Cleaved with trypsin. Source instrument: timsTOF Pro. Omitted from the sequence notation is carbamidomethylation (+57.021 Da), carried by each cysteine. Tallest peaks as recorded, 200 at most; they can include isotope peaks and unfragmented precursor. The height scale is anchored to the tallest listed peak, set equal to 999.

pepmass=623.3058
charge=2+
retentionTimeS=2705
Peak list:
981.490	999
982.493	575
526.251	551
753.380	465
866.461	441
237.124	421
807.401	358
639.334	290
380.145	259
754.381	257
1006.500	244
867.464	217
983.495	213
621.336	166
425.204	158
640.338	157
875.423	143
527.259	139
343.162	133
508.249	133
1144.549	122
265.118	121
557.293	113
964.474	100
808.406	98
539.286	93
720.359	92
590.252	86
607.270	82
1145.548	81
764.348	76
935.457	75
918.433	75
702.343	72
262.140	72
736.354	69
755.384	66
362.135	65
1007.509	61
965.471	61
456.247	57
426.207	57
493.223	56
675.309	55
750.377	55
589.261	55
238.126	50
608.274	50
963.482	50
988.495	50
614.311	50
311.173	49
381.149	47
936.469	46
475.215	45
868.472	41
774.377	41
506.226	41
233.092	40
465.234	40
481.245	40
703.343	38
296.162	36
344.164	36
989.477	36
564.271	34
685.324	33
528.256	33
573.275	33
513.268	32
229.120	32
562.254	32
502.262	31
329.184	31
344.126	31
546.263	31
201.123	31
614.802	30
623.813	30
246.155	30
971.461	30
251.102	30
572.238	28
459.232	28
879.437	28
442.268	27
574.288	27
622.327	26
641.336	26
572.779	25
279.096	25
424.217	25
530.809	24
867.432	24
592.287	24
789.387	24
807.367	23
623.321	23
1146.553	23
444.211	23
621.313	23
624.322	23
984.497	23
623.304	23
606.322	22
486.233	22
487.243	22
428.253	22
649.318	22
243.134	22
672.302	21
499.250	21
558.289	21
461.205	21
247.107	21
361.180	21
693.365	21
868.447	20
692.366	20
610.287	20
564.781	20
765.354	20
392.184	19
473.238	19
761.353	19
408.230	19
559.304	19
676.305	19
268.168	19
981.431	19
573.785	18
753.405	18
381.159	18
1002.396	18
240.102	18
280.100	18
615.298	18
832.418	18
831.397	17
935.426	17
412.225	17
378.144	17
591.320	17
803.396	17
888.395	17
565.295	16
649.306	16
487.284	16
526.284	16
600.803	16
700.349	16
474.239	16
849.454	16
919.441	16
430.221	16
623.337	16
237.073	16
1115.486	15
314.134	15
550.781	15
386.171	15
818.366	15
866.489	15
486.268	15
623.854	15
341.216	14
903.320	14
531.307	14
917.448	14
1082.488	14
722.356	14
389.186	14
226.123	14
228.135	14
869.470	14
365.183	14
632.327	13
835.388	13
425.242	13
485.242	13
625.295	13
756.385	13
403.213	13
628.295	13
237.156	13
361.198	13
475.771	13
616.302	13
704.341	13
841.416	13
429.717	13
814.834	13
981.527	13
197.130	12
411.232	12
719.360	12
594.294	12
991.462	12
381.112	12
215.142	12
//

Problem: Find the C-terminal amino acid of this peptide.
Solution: Lysine (K).

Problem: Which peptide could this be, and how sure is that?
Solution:
1) TYDLNITYDK [99%]

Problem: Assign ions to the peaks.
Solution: 201.12 int. DL-CO, 228.14 int. LN, 229.12 int. DL, 237.12 a2, 238.13 a2 isotope, 247.11 b2-H2O, 251.10 int. YD-CO, 262.14 y2, 265.12 b2, 279.10 int. YD, 311.17 int. NIT-H2O, 329.18 int. NIT, 341.22 int. LNI, 343.16 int. DLN, 344.16 int. DLN isotope, 362.14 b3-H2O, 380.15 b3, 381.15 b3 isotope, 392.18 int. YDL, 425.20 y3, 426.21 y3 isotope, 442.27 int. LNIT, 456.25 int. DLNI, 475.22 b4-H2O, 506.23 int. YDLN, 526.25 y4, 527.26 y4 isotope, 564.27 y9-NH3++, 572.78 y9++, 589.26 b5-H2O, 607.27 b5, 608.27 b5 isotope, 623.30 p++, 639.33 y5, 640.34 y5 isotope, 641.34 y5 2nd isotope, 692.37 a6, 702.34 b6-H2O, 703.34 b6-H2O isotope, 704.34 b6-H2O 2nd isotope, 720.36 b6, 736.35 y6-NH3, 753.38 y6, 754.38 y6 isotope, 755.38 y6 2nd isotope, 756.39 y6 3rd isotope, 803.40 b7-H2O, 866.46 y7, 867.46 y7 isotope, 868.47 y7 2nd isotope, 869.47 y7 3rd isotope, 963.48 y8-H2O, 981.49 y8, 982.49 y8 isotope, 983.50 y8 2nd isotope, 984.50 y8 3rd isotope, 1144.55 y9, 1145.55 y9 isotope, 1146.55 y9 2nd isotope

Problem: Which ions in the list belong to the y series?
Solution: y2, y3, y4, y5, y6, y7, y8 and y9.